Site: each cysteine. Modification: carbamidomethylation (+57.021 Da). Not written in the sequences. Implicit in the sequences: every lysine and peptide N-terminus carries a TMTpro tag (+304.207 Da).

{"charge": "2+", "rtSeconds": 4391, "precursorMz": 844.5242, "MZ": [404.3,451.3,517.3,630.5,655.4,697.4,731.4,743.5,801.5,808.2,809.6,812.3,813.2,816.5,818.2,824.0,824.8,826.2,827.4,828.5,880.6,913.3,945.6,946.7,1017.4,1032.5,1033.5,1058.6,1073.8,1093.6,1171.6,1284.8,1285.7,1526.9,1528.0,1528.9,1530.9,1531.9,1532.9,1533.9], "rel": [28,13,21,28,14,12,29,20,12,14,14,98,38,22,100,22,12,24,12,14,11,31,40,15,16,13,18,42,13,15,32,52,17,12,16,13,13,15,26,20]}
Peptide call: VIIIGSGVSGLAAAR, probability 0.90
Modifications: only the fixed ones; Chemical formula: C69[13C]7H135N19[15N]2O21; Calculated mass: 1687.0317 Da; Mass error: +1.3 ppm; Explained intensity: 31%; Backbone bonds with an ion: 5 of 14; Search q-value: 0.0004; Protein: Lysine-specific histone demethylase 1A (KDM1A, O60341); Organism: Homo sapiens
Peak identities: 404.3 = b1, 517.3 = b2, 630.5 = b3, 743.5 = b4, 801.5 = y9, 945.6 = y11, 946.7 = y11 iso1, 1058.6 = y12, 1171.6 = y13, 1284.8 = y14, 1285.7 = y14 iso1

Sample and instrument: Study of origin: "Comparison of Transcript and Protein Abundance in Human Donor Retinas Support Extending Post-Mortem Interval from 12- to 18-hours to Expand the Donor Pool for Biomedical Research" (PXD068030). The sample comes from Homo sapiens. Experimental condition: material: retina (macular punch inferior to fovea); mixed in multiplex: post-mortem interval 12 h and 18 h, 7 donors; fraction: high pH fraction 34% acetonitrile. The proteins had been digested by trypsin. Run on Orbitrap Eclipse, fragmented with CID. The fragment scans are low resolution (about ±0.5 m/z).